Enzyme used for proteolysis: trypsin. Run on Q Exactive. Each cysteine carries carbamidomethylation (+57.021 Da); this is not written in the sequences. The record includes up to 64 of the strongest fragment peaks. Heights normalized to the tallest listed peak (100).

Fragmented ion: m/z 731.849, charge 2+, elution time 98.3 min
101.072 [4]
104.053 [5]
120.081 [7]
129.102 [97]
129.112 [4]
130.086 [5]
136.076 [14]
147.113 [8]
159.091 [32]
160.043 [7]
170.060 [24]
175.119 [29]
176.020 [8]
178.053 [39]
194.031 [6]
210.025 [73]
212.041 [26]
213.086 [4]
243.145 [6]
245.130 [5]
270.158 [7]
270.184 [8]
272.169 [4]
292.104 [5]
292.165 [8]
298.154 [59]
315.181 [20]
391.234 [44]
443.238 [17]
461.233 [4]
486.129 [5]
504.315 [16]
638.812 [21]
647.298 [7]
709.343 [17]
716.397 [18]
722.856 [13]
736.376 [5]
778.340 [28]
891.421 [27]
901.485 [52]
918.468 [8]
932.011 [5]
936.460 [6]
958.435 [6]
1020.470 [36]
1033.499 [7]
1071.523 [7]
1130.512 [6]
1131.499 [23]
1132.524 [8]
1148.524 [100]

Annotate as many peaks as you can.
175.119 y1
647.298 y5
778.340 y6
891.421 y7
1020.470 y8
1148.524 y9
638.812 y10(2+)
315.181 b2
443.238 b3
1130.512 y9-18
1131.499 y9-17
298.154 b2-17
245.130 int(LM)
101.072 imm Q
104.053 imm M
129.112 imm R
159.091 imm W

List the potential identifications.
WKQELMEEVDR (prob. 90%)

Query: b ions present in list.
b2 and b3.

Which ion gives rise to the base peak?
The ion at m/z 1148.524 is y9, corresponding to the last 9 residues (QELMEEVDR), charge 1+.

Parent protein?
RNA polymerase-binding transcription factor DksA (dksA, G3XD14), residues 44 to 54.

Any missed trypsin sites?
No cut occurred after K2, so the count is 1.